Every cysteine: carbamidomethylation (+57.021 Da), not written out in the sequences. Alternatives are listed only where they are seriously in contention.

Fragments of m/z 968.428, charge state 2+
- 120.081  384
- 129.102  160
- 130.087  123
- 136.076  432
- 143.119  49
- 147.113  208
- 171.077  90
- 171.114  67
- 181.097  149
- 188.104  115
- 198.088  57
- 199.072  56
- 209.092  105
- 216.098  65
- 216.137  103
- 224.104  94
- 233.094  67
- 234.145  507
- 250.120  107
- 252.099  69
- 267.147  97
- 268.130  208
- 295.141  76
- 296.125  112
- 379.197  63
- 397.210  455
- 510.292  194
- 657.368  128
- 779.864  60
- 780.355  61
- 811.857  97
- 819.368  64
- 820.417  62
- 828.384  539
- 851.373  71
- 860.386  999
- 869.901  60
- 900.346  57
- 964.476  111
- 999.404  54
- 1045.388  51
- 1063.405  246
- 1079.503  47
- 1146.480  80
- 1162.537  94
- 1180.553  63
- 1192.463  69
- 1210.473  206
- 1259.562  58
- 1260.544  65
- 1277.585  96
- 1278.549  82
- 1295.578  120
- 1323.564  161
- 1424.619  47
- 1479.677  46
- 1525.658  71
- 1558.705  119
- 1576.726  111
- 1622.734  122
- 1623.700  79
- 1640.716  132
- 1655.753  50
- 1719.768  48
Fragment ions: none
Matches: no reliable match

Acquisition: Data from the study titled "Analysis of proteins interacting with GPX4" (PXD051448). The sample was obtained from Homo sapiens. Protease used: trypsin. Tandem mass spectra were obtained on LTQ Orbitrap by means of HCD fragmentation.